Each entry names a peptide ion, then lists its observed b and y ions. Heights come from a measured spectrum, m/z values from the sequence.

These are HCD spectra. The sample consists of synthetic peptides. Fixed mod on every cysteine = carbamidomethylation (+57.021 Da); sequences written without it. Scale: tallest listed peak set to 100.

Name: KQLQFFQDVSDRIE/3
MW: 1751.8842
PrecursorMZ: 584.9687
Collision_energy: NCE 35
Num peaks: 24
148.060 8 y1+
249.655 1 b4++
257.161 4 b2+
261.145 3 y2+
310.156 1 y5++
323.190 2 b5++
359.690 1 y6++
370.245 7 b3+
396.724 2 b6++
417.246 16 y3+
498.303 15 b4+
518.267 2 b8++
532.273 14 y4+
611.317 2 b10++
619.305 100 y5+
645.372 35 b5+
718.373 30 y6+
746.881 2 b12++
792.440 13 b6+
833.400 47 y7+
920.499 2 b7+
961.458 12 y8+
1035.526 13 b8+
1108.527 2 y9+

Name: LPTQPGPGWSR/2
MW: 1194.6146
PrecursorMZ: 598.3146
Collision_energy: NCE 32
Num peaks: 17
175.119 2 y1+
211.144 8 b2+
262.151 4 y2+
301.656 2 y5++
312.192 6 b3+
330.167 2 y6++
378.693 8 y7++
440.250 9 b4+
442.722 2 y8++
505.252 1 y4+
541.773 15 y10++
602.305 5 y5+
659.326 8 y6+
756.379 100 y7+
884.437 8 y8+
985.485 18 y9+
1082.538 3 y10+

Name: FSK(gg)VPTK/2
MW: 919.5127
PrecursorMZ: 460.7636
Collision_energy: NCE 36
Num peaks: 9
147.113 25 y1+
235.108 5 b2+
248.160 19 y2+
345.213 100 y3+
444.282 22 y4+
477.246 9 b3+
576.314 9 b4+
686.420 6 y5+
773.452 20 y6+

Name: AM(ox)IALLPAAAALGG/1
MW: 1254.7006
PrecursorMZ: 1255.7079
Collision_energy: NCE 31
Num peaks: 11
219.080 13 b2+
332.164 34 b3+
403.201 62 b4+
459.256 4 y6+
516.285 100 b5+
627.346 50 y8+
629.369 38 b6+
740.430 9 y9+
868.496 7 b9+
939.533 10 b10+
1010.570 10 b11+

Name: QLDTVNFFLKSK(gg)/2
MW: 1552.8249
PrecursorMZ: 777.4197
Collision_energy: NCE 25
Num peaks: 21
242.150 25 b2+
261.156 24 y1+
348.188 41 y2+
357.177 13 b3+
458.225 12 b4+
476.283 44 y3+
557.293 12 b5+
589.367 32 y4+
599.335 5 y9++
656.848 5 y10++
713.390 6 y11++
736.435 56 y5+
818.404 8 b7+
883.504 37 y6+
965.473 9 b8+
997.547 100 y7+
1078.557 12 b9+
1096.615 28 y8+
1197.663 15 y9+
1293.684 5 b11+
1312.690 43 y10+

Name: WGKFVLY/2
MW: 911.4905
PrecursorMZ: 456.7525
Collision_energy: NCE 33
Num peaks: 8
182.081 100 y1+
244.108 5 b2+
295.165 29 y2+
372.203 9 b3+
519.271 19 b4+
618.340 36 b5+
726.419 12 y6+
731.424 15 b6+

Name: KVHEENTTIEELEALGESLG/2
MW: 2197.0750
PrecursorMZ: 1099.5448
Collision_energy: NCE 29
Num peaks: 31
189.123 4 y2+
228.171 2 b2+
276.155 7 y3+
365.230 5 b3+
405.198 2 y4+
462.219 6 y5+
494.272 4 b4+
575.304 11 y6+
591.293 9 b10++
623.315 4 b5+
646.341 9 y7+
655.815 39 b11++
712.357 29 b12++
737.358 5 b6+
775.383 5 y8+
776.878 67 b13++
812.397 100 b14++
838.405 7 b7+
868.939 45 b15++
888.467 6 y9+
897.449 25 b16++
939.453 9 b8+
961.971 20 b17++
1005.487 19 b18++
1017.510 2 y10+
1052.537 21 b9+
1062.029 8 b19++
1181.580 10 b10+
1310.622 10 b11+
1423.706 6 b12+
1552.749 2 b13+

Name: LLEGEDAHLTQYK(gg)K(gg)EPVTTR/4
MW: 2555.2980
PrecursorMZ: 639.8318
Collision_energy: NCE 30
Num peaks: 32
175.119 7 y1+
227.175 41 b2+
276.167 4 y2+
287.171 5 y5++
356.218 3 b3+
377.214 18 y3+
472.762 9 y7++
476.283 5 y4+
573.336 85 y5+
593.831 15 y8++
610.327 3 y13+++
634.006 10 y14+++
657.309 2 b6+
672.348 6 y15+++
675.362 15 y9++
702.378 42 y6+
715.363 6 y16+++
727.371 3 b17+++
734.370 49 y17+++
777.384 100 y18+++
789.915 16 y11++
815.079 32 y19+++
846.457 10 y12++
914.987 13 y13++
944.516 31 y7+
950.505 6 y14++
978.489 3 b9+
1008.019 7 y15++
1101.051 9 y17++
1165.572 3 y18++
1186.654 4 y8+
1349.717 2 y9+

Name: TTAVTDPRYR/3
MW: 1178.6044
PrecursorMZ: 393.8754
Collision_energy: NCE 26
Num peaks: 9
203.103 5 b2+
274.140 2 b3+
296.172 100 y4++
373.208 2 b4+
404.209 3 y6++
453.743 7 y7++
489.262 43 y8++
539.786 11 y9++
591.336 1 y4+